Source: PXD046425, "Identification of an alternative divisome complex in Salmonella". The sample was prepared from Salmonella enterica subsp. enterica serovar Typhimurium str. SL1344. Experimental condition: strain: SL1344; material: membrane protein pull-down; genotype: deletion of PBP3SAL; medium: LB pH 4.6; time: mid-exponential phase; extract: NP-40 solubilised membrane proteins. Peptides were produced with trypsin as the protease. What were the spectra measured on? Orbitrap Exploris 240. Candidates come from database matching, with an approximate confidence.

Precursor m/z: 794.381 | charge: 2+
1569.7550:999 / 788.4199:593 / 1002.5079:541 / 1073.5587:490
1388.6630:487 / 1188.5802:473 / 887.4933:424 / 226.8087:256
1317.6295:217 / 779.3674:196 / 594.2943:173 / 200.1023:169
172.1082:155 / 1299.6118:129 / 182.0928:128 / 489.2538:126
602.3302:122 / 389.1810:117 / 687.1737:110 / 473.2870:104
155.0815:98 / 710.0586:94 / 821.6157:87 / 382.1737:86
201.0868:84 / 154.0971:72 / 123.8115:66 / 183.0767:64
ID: QAAEDADVSVENIAR
Assignment confidence: 99%
Mods: none
Share of listed intensity explained: 64%
Bond coverage: 9 of 14
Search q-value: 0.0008
Measured neutral mass: 1586.747 Da
Fragment annotation: 473.2870 -> y4 | 602.3302 -> y5 | 788.4199 -> y7 | 887.4933 -> y8 | 1002.5079 -> y9 | 1073.5587 -> y10 | 1188.5802 -> y11 | 1317.6295 -> y12 | 1388.6630 -> y13 | 200.1023 -> b2 | 1299.6118 -> y12-18 | 182.0928 -> b2-18 | 183.0767 -> b2-17 | 382.1737 -> b4-18 | 172.1082 -> a2 | 201.0868 -> int. AE